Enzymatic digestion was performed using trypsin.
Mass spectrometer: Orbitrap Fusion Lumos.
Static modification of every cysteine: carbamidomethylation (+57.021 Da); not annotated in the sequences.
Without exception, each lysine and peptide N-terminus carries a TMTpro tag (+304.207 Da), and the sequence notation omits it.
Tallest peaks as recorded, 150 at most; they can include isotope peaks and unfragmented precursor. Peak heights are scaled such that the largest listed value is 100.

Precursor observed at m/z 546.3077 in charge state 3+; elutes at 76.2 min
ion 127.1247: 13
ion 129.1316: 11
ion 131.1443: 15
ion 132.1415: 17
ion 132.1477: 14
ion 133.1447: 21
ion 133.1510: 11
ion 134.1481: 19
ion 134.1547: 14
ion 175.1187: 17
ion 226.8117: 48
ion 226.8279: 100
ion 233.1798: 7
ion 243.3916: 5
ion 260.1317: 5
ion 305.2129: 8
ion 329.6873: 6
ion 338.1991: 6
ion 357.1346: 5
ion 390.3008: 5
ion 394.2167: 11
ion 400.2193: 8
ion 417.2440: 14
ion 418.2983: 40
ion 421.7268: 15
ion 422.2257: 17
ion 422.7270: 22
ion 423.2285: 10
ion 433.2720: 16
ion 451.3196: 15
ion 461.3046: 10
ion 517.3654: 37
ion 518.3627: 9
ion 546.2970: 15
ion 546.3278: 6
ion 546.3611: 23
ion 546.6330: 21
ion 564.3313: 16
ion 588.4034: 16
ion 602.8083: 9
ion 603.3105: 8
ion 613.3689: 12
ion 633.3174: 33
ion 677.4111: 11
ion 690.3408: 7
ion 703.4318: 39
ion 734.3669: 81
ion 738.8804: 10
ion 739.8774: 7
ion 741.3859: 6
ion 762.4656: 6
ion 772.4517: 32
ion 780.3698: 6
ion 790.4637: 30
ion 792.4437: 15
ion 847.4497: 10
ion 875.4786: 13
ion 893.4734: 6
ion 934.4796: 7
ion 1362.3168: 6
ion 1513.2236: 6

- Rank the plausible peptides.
  - LVADSITSQ(deam)LER | confident, 98%

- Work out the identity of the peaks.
  175.1187	y1
417.2440	y3
633.3174	y5
734.3669	y6
847.4497	y7
934.4796	y8
418.2983	b1
517.3654	b2
588.4034	b3
703.4318	b4
790.4637	b5
400.2193	y3-NH3
772.4517	b5-H2O
390.3008	a1
762.4656	a5
305.2129	intact tag
127.1247	tag reporter
129.1316	tag reporter
131.1443	tag reporter
132.1415	tag reporter
132.1477	tag reporter
133.1447	tag reporter
133.1510	tag reporter
134.1481	tag reporter
134.1547	tag reporter

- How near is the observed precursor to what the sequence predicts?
  Calculated m/z: 546.3074; error: +0.5 ppm.

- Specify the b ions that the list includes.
  b1, b2, b3, b4 and b5.

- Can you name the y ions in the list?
  y1, y3, y5, y6, y7 and y8.

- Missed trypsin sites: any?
  No site was missed.